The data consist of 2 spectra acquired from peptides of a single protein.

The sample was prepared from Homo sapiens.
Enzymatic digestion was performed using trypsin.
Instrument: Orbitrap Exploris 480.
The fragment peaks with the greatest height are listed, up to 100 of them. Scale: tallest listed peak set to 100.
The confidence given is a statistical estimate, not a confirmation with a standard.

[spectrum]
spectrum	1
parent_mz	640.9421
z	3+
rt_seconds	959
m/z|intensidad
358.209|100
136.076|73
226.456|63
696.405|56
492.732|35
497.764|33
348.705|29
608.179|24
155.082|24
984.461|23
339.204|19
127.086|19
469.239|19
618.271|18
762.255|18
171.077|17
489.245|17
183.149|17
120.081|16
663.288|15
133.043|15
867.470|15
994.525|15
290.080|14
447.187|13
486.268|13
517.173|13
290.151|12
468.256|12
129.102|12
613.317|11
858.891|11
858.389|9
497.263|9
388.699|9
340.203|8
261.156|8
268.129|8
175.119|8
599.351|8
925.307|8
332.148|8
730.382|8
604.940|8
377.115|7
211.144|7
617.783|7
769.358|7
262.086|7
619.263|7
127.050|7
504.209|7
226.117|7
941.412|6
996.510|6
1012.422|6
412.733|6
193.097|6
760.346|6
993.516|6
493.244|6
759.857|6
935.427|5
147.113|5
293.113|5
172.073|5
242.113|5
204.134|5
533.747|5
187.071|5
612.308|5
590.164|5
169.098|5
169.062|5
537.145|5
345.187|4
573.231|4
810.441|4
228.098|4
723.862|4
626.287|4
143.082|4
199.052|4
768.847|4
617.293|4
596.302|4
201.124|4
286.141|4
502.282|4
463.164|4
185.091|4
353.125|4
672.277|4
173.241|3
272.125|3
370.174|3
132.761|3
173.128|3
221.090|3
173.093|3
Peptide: C(+57.02)ESC(+57.02)APGYEGNPIQPGGK
P(correct): 99%
Peak assignments: y1 (147.113); y2 (204.134); y3 (261.156); y4 (358.209); y5 (486.268); y6 (599.351); y7 (696.405); y7++ (348.705); y8 (810.441); y9 (867.470); y10 (996.510); b2 (290.080); b3 (377.115); b4 (537.145); b5 (608.179); b7 (762.255); b8 (925.307); y1-H2O (129.102); y5-NH3 (469.239); b5-H2O (590.164); a1 (133.043); a2 (262.086); internal-APG (226.117); internal-PIQ (339.204); internal-PGYE (447.187); internal-PGYEG (504.209); Imm-Y (136.076)

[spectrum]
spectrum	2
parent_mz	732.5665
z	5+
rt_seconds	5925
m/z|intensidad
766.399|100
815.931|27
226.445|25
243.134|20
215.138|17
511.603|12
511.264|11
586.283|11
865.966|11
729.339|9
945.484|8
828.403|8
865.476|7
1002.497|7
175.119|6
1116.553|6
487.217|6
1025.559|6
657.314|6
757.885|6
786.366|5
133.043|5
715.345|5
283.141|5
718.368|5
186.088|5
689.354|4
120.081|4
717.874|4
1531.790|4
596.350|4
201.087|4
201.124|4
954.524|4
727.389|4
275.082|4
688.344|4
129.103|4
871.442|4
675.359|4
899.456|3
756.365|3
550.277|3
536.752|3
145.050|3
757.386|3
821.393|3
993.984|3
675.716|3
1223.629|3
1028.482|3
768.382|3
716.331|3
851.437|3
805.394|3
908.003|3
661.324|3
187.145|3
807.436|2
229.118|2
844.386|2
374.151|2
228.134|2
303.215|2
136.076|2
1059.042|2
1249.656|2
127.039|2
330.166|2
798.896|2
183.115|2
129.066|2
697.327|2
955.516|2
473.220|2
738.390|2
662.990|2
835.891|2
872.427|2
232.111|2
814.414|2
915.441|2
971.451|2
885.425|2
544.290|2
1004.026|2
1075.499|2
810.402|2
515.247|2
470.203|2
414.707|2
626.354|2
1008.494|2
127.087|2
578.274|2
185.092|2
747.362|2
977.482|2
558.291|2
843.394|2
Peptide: IEPSSSQVAEGQTLDLNC(+57.02)VVPGQSHAQVTWHKR
P(correct): 99%
Peak assignments: y1 (175.119); y2 (303.215); y4 (626.354); y5 (727.389); y7 (954.524); y8 (1025.559); y10 (1249.656); y11++ (689.354); y12++ (717.874); y13 (1531.790); y13++ (766.399); y13+++ (511.264); y14++ (815.931); y14+++ (544.290); y15++ (865.476); y16++ (945.484); y17++ (1002.497); y18++ (1059.042); y19++ (1116.553); y21++ (1223.629); y26+++ (977.482); b2 (243.134); b7 (729.339); b8 (828.403); b9 (899.456); b10 (1028.482); y13-H2O++ (757.386); y13-NH3++ (757.885); y17-NH3++ (993.984); b8-H2O (810.402); a2 (215.138); internal-PS (185.092); internal-GQ (186.088); internal-AE (201.087); internal-VT (201.124); internal-QV (228.134); internal-LD (229.118); internal-NC(+57.02) (275.082); internal-PGQ (283.141); internal-TLD (330.166); internal-NC(+57.02)V (374.151); internal-NC(+57.02)VV (473.220); internal-PSSSQ (487.217); internal-PSSSQV (586.283); Imm-C(cam) (133.043); y13+++ isotope (511.603)

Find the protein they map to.
Basement membrane-specific heparan sulfate proteoglycan core protein (HSPG2, P98160).